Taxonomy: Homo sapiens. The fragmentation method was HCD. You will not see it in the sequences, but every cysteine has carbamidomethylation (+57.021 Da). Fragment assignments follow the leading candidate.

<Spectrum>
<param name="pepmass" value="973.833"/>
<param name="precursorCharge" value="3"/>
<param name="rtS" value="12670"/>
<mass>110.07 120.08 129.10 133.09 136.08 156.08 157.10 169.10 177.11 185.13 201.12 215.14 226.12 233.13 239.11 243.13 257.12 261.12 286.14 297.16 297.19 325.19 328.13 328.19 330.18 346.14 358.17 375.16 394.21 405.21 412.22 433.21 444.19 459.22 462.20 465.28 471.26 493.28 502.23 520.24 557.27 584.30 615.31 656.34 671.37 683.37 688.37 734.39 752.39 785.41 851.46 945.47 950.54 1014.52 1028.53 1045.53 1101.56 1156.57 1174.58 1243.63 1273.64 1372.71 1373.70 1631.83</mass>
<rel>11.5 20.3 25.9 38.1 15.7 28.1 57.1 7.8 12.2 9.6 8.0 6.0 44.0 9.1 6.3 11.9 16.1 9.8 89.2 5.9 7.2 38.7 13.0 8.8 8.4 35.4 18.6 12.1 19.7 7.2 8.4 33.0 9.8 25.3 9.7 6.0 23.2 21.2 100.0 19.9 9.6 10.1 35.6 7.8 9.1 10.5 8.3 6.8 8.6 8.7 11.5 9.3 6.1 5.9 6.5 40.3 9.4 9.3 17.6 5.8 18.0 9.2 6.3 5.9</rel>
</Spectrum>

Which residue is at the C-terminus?
H = histidine.

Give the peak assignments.
- 156.08: y1 +H
- 257.12: y2 +T
- 358.17: y3 +T
- 471.26: y4 +L
- 671.37: y6 +SI
- 785.41: y7 +N
- 1045.53: y9 +PY
- 1174.58: y10 +E
- 1273.64: y11 +V
- 1372.71: y12 +V
- 1631.83: y15 +STA
- 157.10: b1 +(carb)-L
- 286.14: b2 +E
- 433.21: b3 +F
- 520.24: b4 +S
- 239.11: y2-H2O
- 1156.57: y10-H2O
- 1373.70: y25-NH3²⁺
- 502.23: b4-H2O
- 615.31: b5-H2O
- 129.10: a1
- 405.21: a3
- 169.10: int PA
- 201.12: int SI
- 215.14: int LT
- 226.12: int PQ
- 233.13: int YP-CO
- 261.12: int YP
- 297.16: int APQ
- 325.19: int PQV
- 328.19: int VVE
- 375.16: int PYN
- 394.21: int PAPQ
- 412.22: int PQVS
- 462.20: int PYNS
- 493.28: int PAPQV
- 584.30: int PQVSTA
- 110.07: Imm-H
- 120.08: Imm-F
- 136.08: Imm-Y

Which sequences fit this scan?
{"(carb)-LEFSIYPAPQVSTAVVEPYNSILTTH": "high"}